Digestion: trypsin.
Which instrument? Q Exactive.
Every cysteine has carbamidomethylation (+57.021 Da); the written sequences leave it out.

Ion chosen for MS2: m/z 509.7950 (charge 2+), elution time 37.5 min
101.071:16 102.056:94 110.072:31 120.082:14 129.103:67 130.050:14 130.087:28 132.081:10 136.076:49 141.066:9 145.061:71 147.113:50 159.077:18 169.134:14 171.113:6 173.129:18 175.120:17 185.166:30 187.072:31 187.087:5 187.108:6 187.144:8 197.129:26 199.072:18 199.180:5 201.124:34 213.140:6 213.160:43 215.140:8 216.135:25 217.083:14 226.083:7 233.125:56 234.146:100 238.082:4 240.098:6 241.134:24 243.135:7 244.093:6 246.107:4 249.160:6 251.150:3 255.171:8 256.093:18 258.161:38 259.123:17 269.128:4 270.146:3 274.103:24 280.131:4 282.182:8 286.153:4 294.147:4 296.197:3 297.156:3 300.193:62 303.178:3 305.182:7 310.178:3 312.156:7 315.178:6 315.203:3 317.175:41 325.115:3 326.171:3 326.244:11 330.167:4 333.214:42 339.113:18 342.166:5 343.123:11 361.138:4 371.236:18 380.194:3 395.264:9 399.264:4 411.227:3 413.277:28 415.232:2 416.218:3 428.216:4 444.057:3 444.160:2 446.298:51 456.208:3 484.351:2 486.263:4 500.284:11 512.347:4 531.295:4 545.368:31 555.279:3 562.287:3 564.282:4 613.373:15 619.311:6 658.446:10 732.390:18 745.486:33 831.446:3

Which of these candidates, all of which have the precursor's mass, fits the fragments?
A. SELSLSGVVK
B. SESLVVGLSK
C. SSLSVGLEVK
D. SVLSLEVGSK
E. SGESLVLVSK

Best fit: E
Matched b and y ions stand at 3 for A, 3 for B, 1 for C, 4 for D and 10 for E.

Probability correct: 99%
Assignments:
147.11: y1 +K
234.15: y2 +S
333.21: y3 +V
446.30: y4 +L
545.37: y5 +V
658.45: y6 +L
745.49: y7 +S
145.06: b2 +SG
274.10: b3 +E
361.14: b4 +S
129.10: y1-H2O
130.09: y1-NH3
216.14: y2-H2O
315.20: y3-H2O
256.09: b3-H2O
343.12: b4-H2O
456.21: b5-H2O
555.28: b6-H2O
246.11: a3
282.18: int SLV-H2O
300.19: int SLV
312.16: int ESL-H2O
326.24: int LVL
330.17: int ESL
399.26: int VLVS
413.28: int SLVL
102.06: immonium E